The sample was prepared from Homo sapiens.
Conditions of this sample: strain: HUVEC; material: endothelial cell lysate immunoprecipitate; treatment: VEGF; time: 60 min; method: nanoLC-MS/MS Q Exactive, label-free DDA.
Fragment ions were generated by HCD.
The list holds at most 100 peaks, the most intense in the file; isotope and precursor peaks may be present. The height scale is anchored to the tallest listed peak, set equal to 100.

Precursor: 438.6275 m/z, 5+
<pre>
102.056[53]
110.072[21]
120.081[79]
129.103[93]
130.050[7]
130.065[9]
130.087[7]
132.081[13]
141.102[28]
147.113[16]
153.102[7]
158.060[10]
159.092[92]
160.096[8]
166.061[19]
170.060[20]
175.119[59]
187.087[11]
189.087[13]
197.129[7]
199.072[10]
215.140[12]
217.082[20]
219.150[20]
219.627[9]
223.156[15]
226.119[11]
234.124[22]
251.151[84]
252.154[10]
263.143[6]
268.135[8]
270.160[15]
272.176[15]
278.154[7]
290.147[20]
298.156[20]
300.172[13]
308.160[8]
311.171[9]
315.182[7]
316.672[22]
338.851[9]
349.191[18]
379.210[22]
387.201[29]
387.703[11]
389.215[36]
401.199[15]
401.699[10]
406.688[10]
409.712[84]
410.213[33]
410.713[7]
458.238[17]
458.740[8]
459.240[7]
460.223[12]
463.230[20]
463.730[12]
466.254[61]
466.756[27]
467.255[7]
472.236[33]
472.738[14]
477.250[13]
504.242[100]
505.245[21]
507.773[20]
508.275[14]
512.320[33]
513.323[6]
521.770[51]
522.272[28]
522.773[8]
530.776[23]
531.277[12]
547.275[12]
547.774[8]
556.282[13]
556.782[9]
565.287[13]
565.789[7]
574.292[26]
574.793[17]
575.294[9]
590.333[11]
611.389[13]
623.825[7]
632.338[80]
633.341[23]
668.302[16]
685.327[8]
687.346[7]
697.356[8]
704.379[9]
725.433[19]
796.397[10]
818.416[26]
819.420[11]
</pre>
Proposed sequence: LHQSSDKFVSELWKDVDR
Chance of being right: 0.99
Formula: C97H149N27O31
Taxon: Homo sapiens
Neutral mass: 2188.101 Da
Residues whose order the peaks leave open: L1-H2, S4-D6
Identified fragments: 102.056 -> immonium E | 110.072 -> immonium H | 120.081 -> immonium F | 159.092 -> immonium W | 160.096 -> immonium W+i | 175.119 -> y1 | 189.087 -> internal-SE-CO | 199.072 -> internal-SE-H2O | 217.082 -> internal-SE | 223.156 -> a2 | 251.151 -> b2 | 252.154 -> b2+i | 268.135 -> b5-H2O^2 | 272.176 -> internal-LW-CO | 290.147 -> y2 | 300.172 -> internal-LW | 308.160 -> y5-NH3^2 | 311.171 -> y7^3 | 315.182 -> internal-WK | 316.672 -> y5^2 | 379.210 -> b3 | 389.215 -> y3 | 401.199 -> y6-NH3^2 | 401.699 -> y6-NH3^2+i | 409.712 -> y6^2 | 410.213 -> y6^2+i | 410.713 -> y6^2+2i | 463.230 -> b8-H2O^2 | 463.730 -> b8-H2O^2+i | 466.254 -> y7^2 | 466.756 -> y7^2+i | 467.255 -> y7^2+2i | 472.236 -> b8^2 | 472.738 -> b8^2+i | 504.242 -> y4 | 505.245 -> y4+i | 521.770 -> b9^2 | 522.272 -> b9^2+i | 522.773 -> b9^2+2i | 530.776 -> y8^2 | 531.277 -> y8^2+i | 556.282 -> b10-H2O^2 | 556.782 -> b10-H2O^2+i | 565.287 -> b10^2 | 565.789 -> b10^2+i | 574.292 -> y9^2 | 574.793 -> y9^2+i | 575.294 -> y9^2+2i | 623.825 -> y10^2 | 632.338 -> y5 | 633.341 -> y5+i | 668.302 -> b6 | 697.356 -> y11^2 | 796.397 -> b7 | 818.416 -> y6 | 819.420 -> y6+i